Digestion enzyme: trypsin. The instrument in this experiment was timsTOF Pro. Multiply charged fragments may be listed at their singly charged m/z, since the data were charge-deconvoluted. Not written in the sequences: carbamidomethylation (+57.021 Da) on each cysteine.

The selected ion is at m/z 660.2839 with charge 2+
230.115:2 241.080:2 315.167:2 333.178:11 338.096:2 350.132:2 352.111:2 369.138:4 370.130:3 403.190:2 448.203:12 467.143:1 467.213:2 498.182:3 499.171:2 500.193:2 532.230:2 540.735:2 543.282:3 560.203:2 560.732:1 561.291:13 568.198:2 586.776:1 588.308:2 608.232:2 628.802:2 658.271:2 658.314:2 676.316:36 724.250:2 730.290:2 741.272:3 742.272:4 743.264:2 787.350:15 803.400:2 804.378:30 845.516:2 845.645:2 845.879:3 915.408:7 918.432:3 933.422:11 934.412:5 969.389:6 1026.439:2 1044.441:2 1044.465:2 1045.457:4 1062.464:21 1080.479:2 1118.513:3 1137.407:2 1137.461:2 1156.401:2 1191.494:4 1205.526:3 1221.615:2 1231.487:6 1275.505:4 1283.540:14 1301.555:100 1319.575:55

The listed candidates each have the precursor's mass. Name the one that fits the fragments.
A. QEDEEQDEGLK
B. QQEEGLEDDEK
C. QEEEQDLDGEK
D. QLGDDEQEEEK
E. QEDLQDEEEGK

C - QEEEQDLDGEK.

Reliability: 99%
Interpreted peaks: 333.178 y3, 448.203 y4, 561.291 y5, 676.316 y6, 804.378 y7, 933.422 y8, 467.213 y8++, 1062.464 y9, 315.167 y3-H2O, 543.282 y5-H2O, 787.350 y7-NH3, 915.408 y8-H2O, 241.080 b2-NH3, 369.138 b3-H2O, 370.130 b3-NH3, 498.182 b4-H2O, 499.171 b4-NH3, 741.272 b6-H2O, 969.389 b8-H2O, 230.115 a2